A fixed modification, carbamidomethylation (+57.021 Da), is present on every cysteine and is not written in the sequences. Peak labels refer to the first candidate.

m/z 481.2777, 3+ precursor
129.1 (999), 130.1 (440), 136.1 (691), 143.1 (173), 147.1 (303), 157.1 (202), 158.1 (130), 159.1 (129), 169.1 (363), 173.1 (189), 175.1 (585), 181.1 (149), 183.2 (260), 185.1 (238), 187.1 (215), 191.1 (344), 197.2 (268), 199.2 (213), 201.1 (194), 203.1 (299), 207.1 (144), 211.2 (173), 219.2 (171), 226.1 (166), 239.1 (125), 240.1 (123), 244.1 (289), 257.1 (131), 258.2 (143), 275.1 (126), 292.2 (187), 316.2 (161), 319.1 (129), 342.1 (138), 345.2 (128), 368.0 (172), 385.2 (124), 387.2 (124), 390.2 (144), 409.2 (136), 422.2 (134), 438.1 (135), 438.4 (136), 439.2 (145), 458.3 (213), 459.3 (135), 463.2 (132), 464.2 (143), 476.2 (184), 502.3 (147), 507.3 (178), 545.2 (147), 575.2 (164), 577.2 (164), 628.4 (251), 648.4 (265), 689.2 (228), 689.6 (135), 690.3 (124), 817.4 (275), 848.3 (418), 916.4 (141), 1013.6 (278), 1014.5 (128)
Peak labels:
* 175.1 = y1
* 476.2 = y4
* 575.2 = y5
* 345.2 = y6++
* 817.4 = y7
* 409.2 = y7++
* 916.4 = y8
* 1013.6 = y9
* 507.3 = y9++
* 203.1 = b2
* 316.2 = b3
* 157.1 = y1-H2O
* 387.2 = y3-H2O
* 1014.5 = y9 M+1
Assignment: MALIPVKNVATER
Estimated probability: 99%
Modified residues: none; Theoretical neutral mass: 1440.8123 Da; Share of listed intensity explained: 22%; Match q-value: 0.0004; Species: Escherichia coli; Measured neutral mass: 1440.811 Da

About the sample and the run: Material from Escherichia coli was analysed. The sample: material: cells. Protein cleavage by trypsin. The instrument in this experiment was Orbitrap Fusion Lumos. Expect fragment mass errors of up to 0.5 m/z.